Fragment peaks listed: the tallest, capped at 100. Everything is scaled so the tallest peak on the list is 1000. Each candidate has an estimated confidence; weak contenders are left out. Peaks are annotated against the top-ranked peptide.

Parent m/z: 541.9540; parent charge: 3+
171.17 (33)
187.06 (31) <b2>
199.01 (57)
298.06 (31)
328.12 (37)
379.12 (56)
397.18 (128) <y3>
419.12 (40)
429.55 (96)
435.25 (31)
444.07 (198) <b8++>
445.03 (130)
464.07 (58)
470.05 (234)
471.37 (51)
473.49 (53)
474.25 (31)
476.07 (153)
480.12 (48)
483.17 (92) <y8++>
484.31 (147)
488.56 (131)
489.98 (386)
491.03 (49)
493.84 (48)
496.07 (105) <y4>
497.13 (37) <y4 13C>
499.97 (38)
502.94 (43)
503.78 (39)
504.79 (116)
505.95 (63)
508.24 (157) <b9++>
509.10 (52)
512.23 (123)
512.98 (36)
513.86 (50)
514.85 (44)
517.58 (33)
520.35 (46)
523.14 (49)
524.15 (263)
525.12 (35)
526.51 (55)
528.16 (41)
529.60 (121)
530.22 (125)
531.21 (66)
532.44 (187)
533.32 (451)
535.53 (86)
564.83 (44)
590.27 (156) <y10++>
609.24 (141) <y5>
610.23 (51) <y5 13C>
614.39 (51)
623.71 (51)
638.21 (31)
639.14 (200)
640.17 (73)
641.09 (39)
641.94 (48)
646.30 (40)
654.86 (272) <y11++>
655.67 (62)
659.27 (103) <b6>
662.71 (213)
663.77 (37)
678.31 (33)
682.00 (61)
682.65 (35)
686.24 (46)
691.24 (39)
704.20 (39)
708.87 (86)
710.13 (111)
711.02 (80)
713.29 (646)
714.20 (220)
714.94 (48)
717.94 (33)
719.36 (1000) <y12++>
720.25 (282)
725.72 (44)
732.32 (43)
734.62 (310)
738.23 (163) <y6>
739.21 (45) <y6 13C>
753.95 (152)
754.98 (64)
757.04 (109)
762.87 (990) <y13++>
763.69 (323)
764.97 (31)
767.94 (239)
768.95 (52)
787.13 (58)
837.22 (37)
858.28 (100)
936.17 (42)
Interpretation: VSEEVDKVELVYSK
Chance of being right: 99%
Alternatives: none in contention
Mods: none; Elemental formula: C72H118N16O26; Precursor error: -0.1 ppm; Cleavages seen: 9 of 13; Protein's organism: Ceratopteris richardii; Measured neutral mass: 1622.840 Da; Termini: one end was not made by the enzyme; Order not fixed by the main ion series: V5-D6, K7-V8, Y12-K14

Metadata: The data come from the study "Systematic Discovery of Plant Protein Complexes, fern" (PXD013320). Organism: Ceratopteris richardii. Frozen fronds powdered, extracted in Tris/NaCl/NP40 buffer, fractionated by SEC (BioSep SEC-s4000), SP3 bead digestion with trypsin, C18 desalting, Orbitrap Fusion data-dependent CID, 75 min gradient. Experimental condition: run type: fraction series; material: frond extract; extract: native extract, size exclusion chromatography. Digestion protease: trypsin. Acquisition was done on Orbitrap Fusion. Fragment m/z values are accurate only to about 0.5.